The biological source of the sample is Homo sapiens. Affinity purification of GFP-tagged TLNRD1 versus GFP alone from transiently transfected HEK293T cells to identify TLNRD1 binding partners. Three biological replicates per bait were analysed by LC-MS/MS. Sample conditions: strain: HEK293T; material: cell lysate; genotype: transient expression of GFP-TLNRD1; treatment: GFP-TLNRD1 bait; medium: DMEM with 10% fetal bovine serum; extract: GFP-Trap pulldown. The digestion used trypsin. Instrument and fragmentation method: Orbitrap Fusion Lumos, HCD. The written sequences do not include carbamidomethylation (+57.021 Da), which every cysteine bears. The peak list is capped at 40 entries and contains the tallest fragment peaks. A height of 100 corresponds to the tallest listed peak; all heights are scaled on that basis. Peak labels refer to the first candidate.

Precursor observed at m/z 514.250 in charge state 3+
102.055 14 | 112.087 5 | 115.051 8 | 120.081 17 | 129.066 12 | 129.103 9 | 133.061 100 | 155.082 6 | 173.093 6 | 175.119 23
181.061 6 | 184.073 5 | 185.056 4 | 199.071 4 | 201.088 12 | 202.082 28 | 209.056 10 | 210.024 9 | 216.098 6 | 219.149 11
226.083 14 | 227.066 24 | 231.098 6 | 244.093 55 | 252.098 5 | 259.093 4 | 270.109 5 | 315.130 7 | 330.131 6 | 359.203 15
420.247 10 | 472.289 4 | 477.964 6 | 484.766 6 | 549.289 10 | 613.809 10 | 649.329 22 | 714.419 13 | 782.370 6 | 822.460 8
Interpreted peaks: 175.119 is y1, 359.203 is y3, 472.289 is y4, 420.247 is y7(2+), 484.766 is y8(2+), 549.289 is y9(2+), 613.809 is y10(2+), 649.329 is y11(2+), 244.093 is b2, 315.130 is b3, 822.460 is y7-NH3, 226.083 is b2-H2O, 227.066 is b2-NH3, 216.098 is a2, 173.093 is AE-CO internal, 201.088 is AE internal, 231.098 is EE-CO internal, 259.093 is EE internal, 330.131 is AEE internal, 102.055 is imm(E), 112.087 is imm(R-NH3)
Possible peptides:
#1 DQAEEEPNRIPSR	almost certain, 99%
PTMs: none
Theoretical neutral mass: 1539.7277 Da
Matched intensity: 50%
Bond coverage: 8 of 12
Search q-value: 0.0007
Taxon: Homo sapiens
Measured neutral mass: 1539.728 Da
Order taken from the database: D1-Q2, P7-R9, P11-S12